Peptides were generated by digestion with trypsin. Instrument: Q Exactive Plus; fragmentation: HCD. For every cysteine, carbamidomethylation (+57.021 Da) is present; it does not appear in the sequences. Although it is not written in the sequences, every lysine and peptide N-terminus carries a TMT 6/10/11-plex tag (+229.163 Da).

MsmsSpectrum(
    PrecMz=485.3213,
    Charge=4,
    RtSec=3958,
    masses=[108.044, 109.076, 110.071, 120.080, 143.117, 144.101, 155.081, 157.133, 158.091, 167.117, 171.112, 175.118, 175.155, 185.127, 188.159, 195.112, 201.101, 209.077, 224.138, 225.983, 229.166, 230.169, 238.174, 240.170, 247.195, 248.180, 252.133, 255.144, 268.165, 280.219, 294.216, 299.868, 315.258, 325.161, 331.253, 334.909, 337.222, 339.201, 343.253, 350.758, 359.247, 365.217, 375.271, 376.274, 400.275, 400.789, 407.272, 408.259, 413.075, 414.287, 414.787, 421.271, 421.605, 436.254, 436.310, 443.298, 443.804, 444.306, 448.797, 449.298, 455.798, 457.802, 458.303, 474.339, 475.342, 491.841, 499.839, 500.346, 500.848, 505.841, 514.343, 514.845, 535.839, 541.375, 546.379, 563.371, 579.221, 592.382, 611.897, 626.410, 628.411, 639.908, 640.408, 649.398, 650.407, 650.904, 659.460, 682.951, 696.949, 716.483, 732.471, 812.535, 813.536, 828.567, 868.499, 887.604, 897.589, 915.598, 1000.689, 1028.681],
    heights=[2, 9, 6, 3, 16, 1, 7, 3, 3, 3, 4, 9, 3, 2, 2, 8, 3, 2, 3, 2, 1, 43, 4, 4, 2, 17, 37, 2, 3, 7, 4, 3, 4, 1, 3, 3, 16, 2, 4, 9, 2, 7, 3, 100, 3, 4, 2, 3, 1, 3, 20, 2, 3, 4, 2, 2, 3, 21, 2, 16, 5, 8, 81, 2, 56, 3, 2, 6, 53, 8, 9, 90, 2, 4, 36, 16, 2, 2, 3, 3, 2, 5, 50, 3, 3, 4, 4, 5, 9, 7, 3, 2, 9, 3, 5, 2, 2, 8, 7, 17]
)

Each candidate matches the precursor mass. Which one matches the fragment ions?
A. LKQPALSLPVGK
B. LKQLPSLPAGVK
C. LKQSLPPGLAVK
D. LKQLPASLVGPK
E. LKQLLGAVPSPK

Answer: C
Series b and y, matched ions: 5 for A, 11 for B, 22 for C, 5 for D and 5 for E.

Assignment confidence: 99%
Fragment matches: 143.117 internal-GL-CO | 155.081 internal-PG | 157.133 internal-LA-CO | 167.117 internal-PP-CO | 171.112 internal-GL | 185.127 internal-LA | 195.112 internal-PP | 230.169 whole tag | 238.174 y2^2+ | 252.133 internal-PPG | 268.165 internal-PGL | 315.258 a1 | 339.201 internal-PGLA | 343.253 b1 | 350.758 b2^2+ | 359.247 y1-NH3 | 365.217 internal-LPPG | 376.274 y1 | 407.272 y6^2+ | 414.787 b3^2+ | 436.254 internal-PPGLA | 449.298 b4-H2O^2+ | 455.798 y7^2+ | 458.303 b4^2+ | 475.342 y2 | 505.841 b5-H2O^2+ | 514.845 b5^2+ | 546.379 y3 | 563.371 b6^2+ | 611.897 b7^2+ | 640.408 b8^2+ | 659.460 y4 | 696.949 b9^2+ | 716.483 y5 | 732.471 b10^2+ | 813.536 y6 | 828.567 b3 | 887.604 a4 | 897.589 b4-H2O | 915.598 b4 | 1000.689 a5 | 1028.681 b5